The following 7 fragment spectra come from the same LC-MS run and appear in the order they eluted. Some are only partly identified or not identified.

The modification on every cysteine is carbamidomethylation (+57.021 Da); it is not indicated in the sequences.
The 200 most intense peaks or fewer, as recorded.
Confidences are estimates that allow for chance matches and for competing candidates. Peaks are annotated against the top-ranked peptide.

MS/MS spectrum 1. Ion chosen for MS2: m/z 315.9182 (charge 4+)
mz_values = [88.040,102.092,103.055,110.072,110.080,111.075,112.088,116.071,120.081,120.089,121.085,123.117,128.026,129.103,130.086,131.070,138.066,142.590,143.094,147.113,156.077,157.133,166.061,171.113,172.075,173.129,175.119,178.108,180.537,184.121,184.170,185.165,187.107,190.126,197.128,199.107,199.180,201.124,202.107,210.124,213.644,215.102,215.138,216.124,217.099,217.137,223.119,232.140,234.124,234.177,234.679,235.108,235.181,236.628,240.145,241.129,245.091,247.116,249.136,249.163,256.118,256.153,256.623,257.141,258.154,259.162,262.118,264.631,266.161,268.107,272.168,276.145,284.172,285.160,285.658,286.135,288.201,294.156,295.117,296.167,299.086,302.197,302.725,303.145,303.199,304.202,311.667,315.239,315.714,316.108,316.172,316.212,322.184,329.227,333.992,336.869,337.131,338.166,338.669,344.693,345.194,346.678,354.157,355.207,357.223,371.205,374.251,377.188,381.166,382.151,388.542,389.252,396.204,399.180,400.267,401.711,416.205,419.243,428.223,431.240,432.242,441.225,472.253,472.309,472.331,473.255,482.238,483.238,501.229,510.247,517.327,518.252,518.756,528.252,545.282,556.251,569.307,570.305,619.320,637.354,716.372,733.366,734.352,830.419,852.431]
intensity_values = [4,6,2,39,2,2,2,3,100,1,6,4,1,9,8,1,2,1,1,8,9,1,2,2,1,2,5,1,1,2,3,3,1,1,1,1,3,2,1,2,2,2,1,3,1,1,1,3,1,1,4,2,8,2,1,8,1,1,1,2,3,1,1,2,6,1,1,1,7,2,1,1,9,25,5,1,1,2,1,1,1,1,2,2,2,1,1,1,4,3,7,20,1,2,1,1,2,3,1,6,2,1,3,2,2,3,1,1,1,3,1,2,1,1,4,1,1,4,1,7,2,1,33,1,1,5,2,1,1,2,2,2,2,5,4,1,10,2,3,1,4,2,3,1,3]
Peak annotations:
147.113 y(1) +K
284.172 y(2) +H
142.590 y(2)^2
431.240 y(3) +F
216.124 y(3)^2
545.282 y(4) +N
346.678 y(5)^2 +F
199.107 b(2) +PT
355.207 b(3) +R
178.108 b(3)^2
569.307 b(5) +VD
716.372 b(6) +F
830.419 b(7) +N
129.103 y(1)-H2O
130.086 y(1)-NH3
266.161 y(2)-H2O
528.252 y(4)-NH3
264.631 y(4)-NH3^2
338.166 y(5)-NH3^2
171.113 a(2)
187.107 internal VD-CO
215.102 internal VD
234.124 internal FN-CO
240.145 internal TR-H2O
258.154 internal TR
262.118 internal FN
357.223 internal TRV
371.205 internal RVD
399.180 internal NFH
472.253 internal TRVD
88.040 Imm-D
110.072 Imm-H
112.088 Imm-R-NH3
120.081 Imm-F
111.075 Imm-H iso1
121.085 Imm-F iso1
338.669 y(5)-NH3^2 iso1
432.242 y(3) iso1
473.255 internal TRVD iso1
570.305 b(5) iso1
Possible peptides:
1. PTRVDFNFHK (0.99)
Modifications: none; Share of listed intensity explained: 53%; Species: Caenorhabditis elegans

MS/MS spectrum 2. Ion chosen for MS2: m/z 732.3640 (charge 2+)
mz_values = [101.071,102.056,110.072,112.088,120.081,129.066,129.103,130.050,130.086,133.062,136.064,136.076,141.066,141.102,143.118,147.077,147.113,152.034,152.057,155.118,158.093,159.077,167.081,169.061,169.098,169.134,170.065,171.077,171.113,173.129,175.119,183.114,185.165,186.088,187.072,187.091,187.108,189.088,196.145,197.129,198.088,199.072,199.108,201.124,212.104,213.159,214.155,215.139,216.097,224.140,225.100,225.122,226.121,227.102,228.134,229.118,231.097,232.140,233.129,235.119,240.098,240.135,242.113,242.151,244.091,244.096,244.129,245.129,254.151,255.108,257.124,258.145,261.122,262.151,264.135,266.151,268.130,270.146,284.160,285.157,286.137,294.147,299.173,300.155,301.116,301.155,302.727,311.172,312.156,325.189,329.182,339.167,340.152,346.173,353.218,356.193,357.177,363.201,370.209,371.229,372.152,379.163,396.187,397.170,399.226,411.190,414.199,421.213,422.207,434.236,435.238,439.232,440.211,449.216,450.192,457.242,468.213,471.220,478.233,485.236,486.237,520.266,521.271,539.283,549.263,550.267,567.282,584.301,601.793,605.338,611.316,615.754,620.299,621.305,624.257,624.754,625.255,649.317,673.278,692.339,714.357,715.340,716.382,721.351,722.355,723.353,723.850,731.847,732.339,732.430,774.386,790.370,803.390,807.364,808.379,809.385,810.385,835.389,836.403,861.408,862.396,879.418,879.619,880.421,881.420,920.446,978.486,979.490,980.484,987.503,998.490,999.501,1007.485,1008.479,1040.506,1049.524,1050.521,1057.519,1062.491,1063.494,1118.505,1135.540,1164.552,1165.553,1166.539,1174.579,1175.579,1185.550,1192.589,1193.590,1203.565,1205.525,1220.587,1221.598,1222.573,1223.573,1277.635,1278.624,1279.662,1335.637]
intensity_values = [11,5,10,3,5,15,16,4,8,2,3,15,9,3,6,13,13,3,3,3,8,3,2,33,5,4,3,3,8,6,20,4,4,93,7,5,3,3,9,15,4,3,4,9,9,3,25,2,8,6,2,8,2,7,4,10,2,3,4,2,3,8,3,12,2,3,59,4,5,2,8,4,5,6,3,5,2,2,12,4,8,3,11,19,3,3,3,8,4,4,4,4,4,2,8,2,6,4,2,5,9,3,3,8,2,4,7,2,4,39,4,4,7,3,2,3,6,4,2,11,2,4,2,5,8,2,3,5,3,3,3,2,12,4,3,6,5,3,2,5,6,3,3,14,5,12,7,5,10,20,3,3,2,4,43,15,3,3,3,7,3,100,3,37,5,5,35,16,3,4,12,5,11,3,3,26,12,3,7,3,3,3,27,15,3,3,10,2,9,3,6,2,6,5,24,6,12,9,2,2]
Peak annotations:
147.077 y(1) +Q
244.129 y(2) +P
692.339 y(5) +REY
807.364 y(6) +D
920.446 y(7) +L
1007.485 y(8) +S
1135.540 y(9) +Q
1222.573 y(10) +S
242.151 b(2) +QL
329.182 b(3) +S
457.242 b(4) +Q
1057.519 b(9)
1220.587 b(10) +Y
129.066 y(1)-H2O
130.050 y(1)-NH3
226.121 y(2)-H2O
227.102 y(2)-NH3
1118.505 y(9)-NH3
224.140 b(2)-H2O
225.122 b(2)-NH3
311.172 b(3)-H2O
312.156 b(3)-NH3
439.232 b(4)-H2O
440.211 b(4)-NH3
1040.506 b(9)-NH3
520.266 b(9)-H2O^2
1203.565 b(10)-NH3
601.793 b(10)-H2O^2
101.071 a(1)
214.155 a(2)
723.353 parent-H2O^2
449.216 internal REY
102.056 Imm-E
112.088 Imm-R-NH3
136.076 Imm-Y
723.850 parent-H2O^2 iso1
1008.479 y(8) iso1
1221.598 b(10) iso1
1223.573 y(10) iso1
Possible peptides:
1. QLSQSLDREYPQ (0.99)
Modifications: none; Share of listed intensity explained: 21%; Species: Caenorhabditis elegans

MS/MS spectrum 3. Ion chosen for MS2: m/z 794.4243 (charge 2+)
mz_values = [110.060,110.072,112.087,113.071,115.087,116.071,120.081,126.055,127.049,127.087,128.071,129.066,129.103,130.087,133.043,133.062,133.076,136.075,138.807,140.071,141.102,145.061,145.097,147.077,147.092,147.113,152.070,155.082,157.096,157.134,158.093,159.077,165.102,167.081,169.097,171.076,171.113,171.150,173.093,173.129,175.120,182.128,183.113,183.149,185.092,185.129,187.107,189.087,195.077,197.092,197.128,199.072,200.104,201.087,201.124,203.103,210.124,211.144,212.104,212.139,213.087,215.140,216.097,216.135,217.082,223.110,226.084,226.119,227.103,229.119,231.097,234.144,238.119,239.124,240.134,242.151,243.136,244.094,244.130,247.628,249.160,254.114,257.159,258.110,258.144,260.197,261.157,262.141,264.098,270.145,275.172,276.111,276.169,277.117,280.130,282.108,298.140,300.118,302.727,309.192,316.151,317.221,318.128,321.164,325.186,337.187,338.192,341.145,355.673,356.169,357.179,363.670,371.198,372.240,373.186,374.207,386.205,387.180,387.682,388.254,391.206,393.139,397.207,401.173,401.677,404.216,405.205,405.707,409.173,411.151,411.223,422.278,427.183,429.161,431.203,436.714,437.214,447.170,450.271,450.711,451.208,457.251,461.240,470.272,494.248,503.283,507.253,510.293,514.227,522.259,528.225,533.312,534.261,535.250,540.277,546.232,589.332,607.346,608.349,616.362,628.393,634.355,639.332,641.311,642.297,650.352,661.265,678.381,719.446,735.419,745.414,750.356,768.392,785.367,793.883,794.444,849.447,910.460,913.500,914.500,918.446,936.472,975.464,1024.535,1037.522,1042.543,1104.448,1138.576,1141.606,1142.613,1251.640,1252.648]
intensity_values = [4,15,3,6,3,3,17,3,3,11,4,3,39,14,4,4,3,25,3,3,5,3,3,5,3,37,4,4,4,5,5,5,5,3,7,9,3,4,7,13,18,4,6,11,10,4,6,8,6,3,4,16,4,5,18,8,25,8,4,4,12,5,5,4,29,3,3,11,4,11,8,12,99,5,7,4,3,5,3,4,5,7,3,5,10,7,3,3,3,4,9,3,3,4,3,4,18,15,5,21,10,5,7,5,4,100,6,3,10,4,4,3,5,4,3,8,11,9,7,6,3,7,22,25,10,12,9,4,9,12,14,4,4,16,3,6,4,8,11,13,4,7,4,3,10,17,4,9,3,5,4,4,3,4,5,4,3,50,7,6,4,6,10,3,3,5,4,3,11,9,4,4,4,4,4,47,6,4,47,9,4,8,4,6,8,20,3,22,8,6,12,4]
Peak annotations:
147.113 y(1) +K
275.172 y(2) +Q
404.216 y(3) +E
503.283 y(4) +V
616.362 y(5) +I
745.414 y(6) +E
913.500 y(8) +PA
457.251 y(8)^2
1042.543 y(9) +E
1141.606 y(10) +V
129.103 y(1)-H2O
130.087 y(1)-NH3
257.159 y(2)-H2O
258.144 y(2)-NH3
386.205 y(3)-H2O
1024.535 y(9)-H2O
212.139 b(2)-H2O
534.261 b(10)-NH3^2
914.500 y(8) iso1
1142.613 y(10) iso1
Possible peptides:
1. KTSEVEPAEIVEQK as its M+1 isotope (0.99)
Modifications: none; Share of listed intensity explained: 16%; Species: Caenorhabditis elegans

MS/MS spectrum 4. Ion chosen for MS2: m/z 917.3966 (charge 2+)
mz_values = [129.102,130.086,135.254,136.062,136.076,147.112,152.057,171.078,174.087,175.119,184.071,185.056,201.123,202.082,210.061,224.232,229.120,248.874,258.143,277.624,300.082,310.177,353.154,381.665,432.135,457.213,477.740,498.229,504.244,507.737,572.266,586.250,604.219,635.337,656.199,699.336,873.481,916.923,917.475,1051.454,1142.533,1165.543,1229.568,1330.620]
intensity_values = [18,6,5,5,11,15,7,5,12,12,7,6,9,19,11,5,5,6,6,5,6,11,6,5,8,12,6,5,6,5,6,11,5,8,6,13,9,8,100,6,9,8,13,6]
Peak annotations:
147.112 y(1) +K
310.177 y(2) +Y
457.213 y(3) +M[Oxidation]
586.250 y(4) +E
699.336 y(5) +L
1142.533 y(9)
1229.568 y(10) +S
1330.620 y(11) +T
202.082 b(2) +NS
432.135 b(4) +DD
604.219 b(6) +AT
129.102 y(1)-H2O
130.086 y(1)-NH3
635.337 y(5)-CH4SO
184.071 b(2)-H2O
185.056 b(2)-NH3
300.082 b(3)-NH3
174.087 a(2)
136.076 Imm-Y
Possible peptides:
1. NSDDATSSEQVLEM[Oxidation]YK as its M+1 isotope (0.99)
Modifications: oxidation on M14; Share of listed intensity explained: 43%; Species: Caenorhabditis elegans

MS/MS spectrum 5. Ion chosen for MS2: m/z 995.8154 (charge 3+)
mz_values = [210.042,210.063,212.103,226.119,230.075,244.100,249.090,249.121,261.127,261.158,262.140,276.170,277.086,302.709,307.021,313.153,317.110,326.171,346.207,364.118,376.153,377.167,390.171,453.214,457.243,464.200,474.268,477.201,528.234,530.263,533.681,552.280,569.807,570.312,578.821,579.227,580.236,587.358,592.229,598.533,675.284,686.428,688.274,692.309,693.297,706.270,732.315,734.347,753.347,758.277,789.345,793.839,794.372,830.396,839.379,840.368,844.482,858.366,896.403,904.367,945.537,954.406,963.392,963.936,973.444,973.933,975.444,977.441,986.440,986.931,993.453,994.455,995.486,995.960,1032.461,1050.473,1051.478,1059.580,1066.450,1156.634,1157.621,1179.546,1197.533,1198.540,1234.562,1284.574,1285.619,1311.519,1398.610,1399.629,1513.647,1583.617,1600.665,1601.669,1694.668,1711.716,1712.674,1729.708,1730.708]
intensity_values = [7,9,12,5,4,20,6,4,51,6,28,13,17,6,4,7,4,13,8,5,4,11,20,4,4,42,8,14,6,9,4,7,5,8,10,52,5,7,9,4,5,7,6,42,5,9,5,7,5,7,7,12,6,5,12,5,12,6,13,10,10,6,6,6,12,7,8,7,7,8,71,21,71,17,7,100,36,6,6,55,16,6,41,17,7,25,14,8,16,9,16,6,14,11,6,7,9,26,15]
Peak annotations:
346.207 y(3) +AQK
587.358 y(5) +LQ
686.428 y(6) +V
844.482 y(8) +GT
945.537 y(9) +T
1059.580 y(10) +N
1156.634 y(11) +P
578.821 y(11)^2
276.170 b(2) +FK
474.268 b(4) +PT
793.839 b(13)^2
570.312 y(11)-NH3^2
457.243 b(4)-NH3
734.347 b(6)-H2O
Possible peptides:
1. FKPTYDNDETM[Oxidation]LDIEPNTGTVLQAQK as its M+1 isotope (0.85)
Modifications: oxidation on M11; Share of listed intensity explained: 12%; Species: Caenorhabditis elegans

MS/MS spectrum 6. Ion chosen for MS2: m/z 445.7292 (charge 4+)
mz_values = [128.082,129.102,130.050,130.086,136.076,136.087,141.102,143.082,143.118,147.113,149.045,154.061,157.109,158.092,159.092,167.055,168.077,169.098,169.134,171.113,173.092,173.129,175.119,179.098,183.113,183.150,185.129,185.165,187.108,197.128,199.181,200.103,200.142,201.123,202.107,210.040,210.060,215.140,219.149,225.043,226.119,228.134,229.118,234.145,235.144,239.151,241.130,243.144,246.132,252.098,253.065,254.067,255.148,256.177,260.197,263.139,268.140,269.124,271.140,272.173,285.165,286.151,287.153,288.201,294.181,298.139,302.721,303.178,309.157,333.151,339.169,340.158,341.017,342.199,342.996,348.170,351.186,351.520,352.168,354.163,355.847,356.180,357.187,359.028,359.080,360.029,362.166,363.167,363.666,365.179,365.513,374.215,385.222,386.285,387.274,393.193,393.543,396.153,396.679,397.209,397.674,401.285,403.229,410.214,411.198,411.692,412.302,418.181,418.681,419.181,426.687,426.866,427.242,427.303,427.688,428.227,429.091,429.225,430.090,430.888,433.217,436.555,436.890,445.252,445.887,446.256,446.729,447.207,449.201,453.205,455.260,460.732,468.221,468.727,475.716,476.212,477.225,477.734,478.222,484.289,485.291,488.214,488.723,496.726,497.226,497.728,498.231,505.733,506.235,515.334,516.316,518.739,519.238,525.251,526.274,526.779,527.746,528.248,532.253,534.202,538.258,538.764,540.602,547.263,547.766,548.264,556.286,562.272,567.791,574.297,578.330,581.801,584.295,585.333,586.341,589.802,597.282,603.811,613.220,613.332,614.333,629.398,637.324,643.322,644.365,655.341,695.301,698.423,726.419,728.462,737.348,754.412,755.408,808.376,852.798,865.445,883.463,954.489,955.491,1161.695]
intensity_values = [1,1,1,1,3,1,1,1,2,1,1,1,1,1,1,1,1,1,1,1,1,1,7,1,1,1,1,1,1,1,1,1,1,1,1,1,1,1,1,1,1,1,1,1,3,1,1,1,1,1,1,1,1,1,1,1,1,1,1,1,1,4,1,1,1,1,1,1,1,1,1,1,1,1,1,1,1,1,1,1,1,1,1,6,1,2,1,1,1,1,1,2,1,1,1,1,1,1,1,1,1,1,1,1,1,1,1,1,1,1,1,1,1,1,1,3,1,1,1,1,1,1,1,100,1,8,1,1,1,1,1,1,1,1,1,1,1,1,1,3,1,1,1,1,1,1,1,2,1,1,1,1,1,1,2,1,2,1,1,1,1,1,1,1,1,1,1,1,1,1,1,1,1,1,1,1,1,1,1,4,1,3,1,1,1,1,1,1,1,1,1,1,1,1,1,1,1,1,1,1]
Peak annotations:
175.119 y(1) +R
303.178 y(2) +Q
374.215 y(3) +A
574.297 y(5) +EA
427.688 y(7)^2 +E[Cation:Ca]L
477.225 y(8)^2 +V
527.746 y(9)^2 +T
256.177 b(2) +VR
484.289 b(4) +ID
613.332 b(5) +E
726.419 b(6) +I
547.263 b(9)^2 +TVE[Cation:Ca]
603.811 b(10)^2 +L
157.109 y(1)-H2O
158.092 y(1)-NH3
285.165 y(2)-H2O
286.151 y(2)-NH3
357.187 y(3)-NH3
179.098 y(3)-NH3^2
427.242 y(4)-H2O
428.227 y(4)-NH3
556.286 y(5)-H2O
418.681 y(7)-H2O^2
468.221 y(8)-H2O^2
518.739 y(9)-H2O^2
239.151 b(2)-NH3
455.260 b(8)-NH3^2
538.258 b(9)-H2O^2
585.333 a(5)
698.423 a(6)
271.140 internal AAQ
385.222 internal RID
287.153 y(2)-NH3 iso1
419.181 y(7)-H2O^2 iso1
468.727 y(8)-H2O^2 iso1
485.291 b(4) iso1
519.238 y(9)-H2O^2 iso1
528.248 y(9)^2 iso1
538.764 b(9)-H2O^2 iso1
547.766 b(9)^2 iso1
548.264 b(9)^2 iso2
586.341 a(5) iso1
614.333 b(5) iso1
Possible peptides:
1. VRIDEITVELEAAQR, carrying a calcium ion in place of two protons (+37.947 Da) at an undetermined site (0.90)
Species: Caenorhabditis elegans

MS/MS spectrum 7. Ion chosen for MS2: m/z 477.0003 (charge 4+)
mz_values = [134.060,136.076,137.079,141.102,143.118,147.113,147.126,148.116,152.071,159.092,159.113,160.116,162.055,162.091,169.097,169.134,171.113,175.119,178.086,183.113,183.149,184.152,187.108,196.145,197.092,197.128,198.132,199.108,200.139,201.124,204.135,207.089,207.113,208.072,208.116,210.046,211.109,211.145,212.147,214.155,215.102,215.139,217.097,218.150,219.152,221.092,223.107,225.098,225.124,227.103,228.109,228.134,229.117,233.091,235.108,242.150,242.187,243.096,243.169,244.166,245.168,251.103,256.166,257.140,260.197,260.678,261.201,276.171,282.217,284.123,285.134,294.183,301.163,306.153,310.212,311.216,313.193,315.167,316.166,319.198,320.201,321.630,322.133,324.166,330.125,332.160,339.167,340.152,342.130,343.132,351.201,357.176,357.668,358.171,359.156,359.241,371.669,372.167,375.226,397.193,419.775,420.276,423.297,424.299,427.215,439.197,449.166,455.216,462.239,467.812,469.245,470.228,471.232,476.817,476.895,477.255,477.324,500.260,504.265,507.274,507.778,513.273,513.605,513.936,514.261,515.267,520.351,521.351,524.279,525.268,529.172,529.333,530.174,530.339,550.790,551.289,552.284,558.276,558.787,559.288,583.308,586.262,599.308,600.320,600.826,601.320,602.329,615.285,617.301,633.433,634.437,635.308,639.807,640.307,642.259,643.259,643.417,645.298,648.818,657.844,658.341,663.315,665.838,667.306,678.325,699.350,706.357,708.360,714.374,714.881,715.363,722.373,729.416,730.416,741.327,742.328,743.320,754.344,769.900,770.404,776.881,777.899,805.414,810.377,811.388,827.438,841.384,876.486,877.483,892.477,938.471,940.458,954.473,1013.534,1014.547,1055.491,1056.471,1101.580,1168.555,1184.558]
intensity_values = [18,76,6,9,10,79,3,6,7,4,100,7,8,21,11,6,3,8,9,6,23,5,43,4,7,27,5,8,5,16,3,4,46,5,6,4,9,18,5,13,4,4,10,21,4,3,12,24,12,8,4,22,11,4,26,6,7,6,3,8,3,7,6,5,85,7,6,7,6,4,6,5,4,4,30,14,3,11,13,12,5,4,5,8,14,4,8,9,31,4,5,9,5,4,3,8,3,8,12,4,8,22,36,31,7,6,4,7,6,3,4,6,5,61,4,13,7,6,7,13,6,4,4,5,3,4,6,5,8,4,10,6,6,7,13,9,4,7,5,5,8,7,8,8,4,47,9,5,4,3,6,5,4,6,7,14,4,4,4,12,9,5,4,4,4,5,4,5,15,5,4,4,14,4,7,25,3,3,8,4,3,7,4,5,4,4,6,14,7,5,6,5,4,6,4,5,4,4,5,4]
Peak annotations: none made
Possible peptides: not identified

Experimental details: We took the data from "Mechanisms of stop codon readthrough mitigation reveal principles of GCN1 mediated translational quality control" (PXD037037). Species listed for the study: Caenorhabditis elegans and Homo sapiens. The peptides result from digestion with trypsin. Data were collected with HCD fragmentation on Q Exactive HF.